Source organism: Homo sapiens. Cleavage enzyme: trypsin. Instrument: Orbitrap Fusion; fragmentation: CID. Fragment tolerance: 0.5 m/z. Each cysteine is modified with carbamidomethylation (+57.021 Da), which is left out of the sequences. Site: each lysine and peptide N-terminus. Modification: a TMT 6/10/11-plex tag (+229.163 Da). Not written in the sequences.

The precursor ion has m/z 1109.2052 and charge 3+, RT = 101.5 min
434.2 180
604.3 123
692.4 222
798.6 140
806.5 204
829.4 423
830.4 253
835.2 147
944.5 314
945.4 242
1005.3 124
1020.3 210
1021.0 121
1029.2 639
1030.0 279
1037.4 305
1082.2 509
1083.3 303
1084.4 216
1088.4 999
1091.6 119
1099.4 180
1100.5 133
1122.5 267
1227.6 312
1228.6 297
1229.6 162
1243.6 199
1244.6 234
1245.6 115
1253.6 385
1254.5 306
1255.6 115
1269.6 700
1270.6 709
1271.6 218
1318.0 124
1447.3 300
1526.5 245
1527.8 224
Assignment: GFP[+15.9949]GP[+15.9949]P[+15.9949]GPDGLP[+15.9949]GSMGPP[+15.9949]GTP[+15.9949]SVDHGFLVTR [very low] / GFP[+15.9949]GPP[+15.9949]GP[+15.9949]DGLP[+15.9949]GSMGPP[+15.9949]GTP[+15.9949]SVDHGFLVTR [very low] / GFP[+15.9949]GPP[+15.9949]GP[+15.9949]DGLP[+15.9949]GSMGP[+15.9949]P[+15.9949]GTPSVDHGFLVTR [very low]
The doubt is over which residue is modified.
Observed mass: 3324.594 Da
Annotated peaks for the first candidate: {"434.2": "b2", "604.3": "b4", "692.4": "y6", "806.5": "y15²⁺", "829.4": "y7", "835.2": "y16²⁺", "944.5": "y8", "945.4": "y8+i", "1029.2": "y20²⁺", "1099.4": "b9", "1100.5": "b9+i", "1243.6": "y11", "1269.6": "b11", "1318.0": "b25²⁺"}